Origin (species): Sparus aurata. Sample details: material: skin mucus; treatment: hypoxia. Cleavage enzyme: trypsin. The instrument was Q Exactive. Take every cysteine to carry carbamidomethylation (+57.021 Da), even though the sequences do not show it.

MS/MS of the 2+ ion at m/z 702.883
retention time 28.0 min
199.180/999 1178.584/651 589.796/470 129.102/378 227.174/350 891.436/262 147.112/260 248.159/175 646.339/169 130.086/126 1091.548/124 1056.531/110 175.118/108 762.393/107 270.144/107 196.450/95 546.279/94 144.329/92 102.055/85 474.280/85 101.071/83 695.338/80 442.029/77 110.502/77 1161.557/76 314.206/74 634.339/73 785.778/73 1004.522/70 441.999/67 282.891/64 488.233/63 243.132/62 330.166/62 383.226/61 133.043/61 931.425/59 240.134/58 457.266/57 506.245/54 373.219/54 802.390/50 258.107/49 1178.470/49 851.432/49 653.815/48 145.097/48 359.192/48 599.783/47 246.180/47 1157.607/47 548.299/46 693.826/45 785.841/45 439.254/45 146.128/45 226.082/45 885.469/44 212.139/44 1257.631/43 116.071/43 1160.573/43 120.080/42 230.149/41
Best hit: IISSLEQKEETK (secure, 99%)
Modified residues: none | Elemental formula: C60H105N15O23 | Monoisotopic mass: 1403.7508 Da | Matched intensity: 71% | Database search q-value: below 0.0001 | Observed mass: 1403.751 Da | Stretches of unproven order: none
Fragment matches: immonium Q = 101.071 | immonium E = 102.055 | y1-H2O = 129.102 | y1-NH3 = 130.086 | y1 = 147.112 | a2 = 199.180 | b2 = 227.174 | y2-H2O = 230.149 | LE internal = 243.132 | y2 = 248.159 | EQ internal = 258.107 | b3 = 314.206 | SLE internal = 330.166 | y3-H2O = 359.192 | b4-H2O = 383.226 | y4-H2O = 488.233 | y4 = 506.245 | y9 2+ = 546.279 | y10 2+ = 589.796 | y5 = 634.339 | y11 2+ = 646.339 | y6 = 762.393 | y7 = 891.436 | y8 = 1004.522 | y9 = 1091.548 | b10 = 1157.607 | y10-H2O = 1160.573 | y10-NH3 = 1161.557 | y10 = 1178.584